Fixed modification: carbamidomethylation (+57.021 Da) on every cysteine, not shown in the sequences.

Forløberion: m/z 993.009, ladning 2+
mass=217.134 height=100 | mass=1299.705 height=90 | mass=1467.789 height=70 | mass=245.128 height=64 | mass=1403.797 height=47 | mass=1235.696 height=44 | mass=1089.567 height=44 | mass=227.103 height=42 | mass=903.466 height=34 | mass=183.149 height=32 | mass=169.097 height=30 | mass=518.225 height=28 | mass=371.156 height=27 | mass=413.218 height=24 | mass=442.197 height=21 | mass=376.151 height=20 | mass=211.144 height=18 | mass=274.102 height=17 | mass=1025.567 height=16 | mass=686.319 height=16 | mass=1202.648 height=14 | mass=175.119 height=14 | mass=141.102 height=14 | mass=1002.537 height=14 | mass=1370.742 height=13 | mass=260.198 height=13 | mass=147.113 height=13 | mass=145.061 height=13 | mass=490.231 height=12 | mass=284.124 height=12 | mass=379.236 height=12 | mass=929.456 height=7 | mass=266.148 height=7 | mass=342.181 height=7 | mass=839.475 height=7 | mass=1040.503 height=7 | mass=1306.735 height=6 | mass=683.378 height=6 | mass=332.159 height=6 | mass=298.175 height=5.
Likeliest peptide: SGEPFPAPISVGYM[Oxidation]YILK
Probability: 99%
Mods: oxidation on M14
Elemental formula: C94H141N19O26S
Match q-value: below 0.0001
Measured neutral mass: 1984.003 Da
Stretches of unproven order: S1-G2, G12-Y13, M14-I16
Fragment annotation: 217.134 int PF-CO | 1299.705 y11 | 1467.789 y13 | 245.128 int PF | 1403.797 y13-CH4SO | 1235.696 y11-CH4SO | 1089.567 y9 | 227.103 int EP | 903.466 y7 | 183.149 int PI-CO | 169.097 int PA | 518.225 b5 | 371.156 b4 | 413.218 int PFPA | 211.144 int PI | 274.102 b3 | 1025.567 y9-CH4SO | 686.319 b7 | 1202.648 y10 | 141.102 int PA-CO | 1002.537 y8 | 1370.742 y12 | 260.198 y2 | 147.113 y1 | 145.061 b2 | 490.231 a5 | 284.124 int GEP | 379.236 int PAPI | 266.148 int PAP | 342.181 int PFP | 1306.735 y12-CH4SO | 683.378 y5 | 298.175 int PIS

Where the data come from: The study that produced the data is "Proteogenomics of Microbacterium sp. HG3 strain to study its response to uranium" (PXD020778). Species of origin: Microbacterium sp. Recorded for this sample: strain: HG3. The proteins underwent trypsin digestion. Instrument of acquisition: Q Exactive HF.